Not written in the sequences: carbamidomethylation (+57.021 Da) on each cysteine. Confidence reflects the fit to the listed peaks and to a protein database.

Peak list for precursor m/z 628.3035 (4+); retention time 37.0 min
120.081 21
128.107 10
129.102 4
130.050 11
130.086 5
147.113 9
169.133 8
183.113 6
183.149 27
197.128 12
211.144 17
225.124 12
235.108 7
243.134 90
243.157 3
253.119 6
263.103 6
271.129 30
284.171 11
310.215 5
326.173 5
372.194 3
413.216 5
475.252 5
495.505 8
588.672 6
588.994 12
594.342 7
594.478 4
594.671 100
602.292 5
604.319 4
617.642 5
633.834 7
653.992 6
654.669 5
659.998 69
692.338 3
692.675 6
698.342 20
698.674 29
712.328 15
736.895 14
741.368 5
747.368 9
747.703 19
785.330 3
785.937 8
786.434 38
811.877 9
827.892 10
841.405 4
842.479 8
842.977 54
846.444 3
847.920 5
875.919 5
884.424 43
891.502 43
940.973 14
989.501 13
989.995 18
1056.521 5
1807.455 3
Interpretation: [Acetyl]-DLFDPIIEDRHGGYKPSDEHK
Match probability: 0.99
Lower-ranked matches: none
Modified residues: acetylation on the N-terminus
Monoisotopic mass: 2509.1874 Da
Precursor mass error: -1.0 ppm
Matched intensity: 54%
Bonds covered: 10 of 20
Species: Homo sapiens
Measured neutral mass: 2509.185 Da
Order taken from the database: D1-L2, E8-K15, P16-D18
Annotated peaks: 243.134: a2; 659.998: y17 3+; 884.424: y15 2+; 271.129: b2; 698.674: y18 3+ iso1; 183.149: int PI-CO; 120.081: imm F; 698.342: y18 3+; 747.703: y19 3+ iso1; 989.995: y17 2+ iso1; 211.144: int PI; 712.328: y6; 940.973: y16 2+; 989.501: y17 2+; 130.050: a1; 284.171: y2; 827.892: y14 2+; 747.368: y19 3+; 147.113: y1; 235.108: int FD-CO; 253.119: b2-H2O; 263.103: int FD; 875.919: y15-NH3 2+; 326.173: int DPI; 413.216: y3; 130.086: y1-NH3; 129.102: y1-H2O

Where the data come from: The sample originates from Homo sapiens. Enzyme: trypsin. Peptide fragmentation: HCD.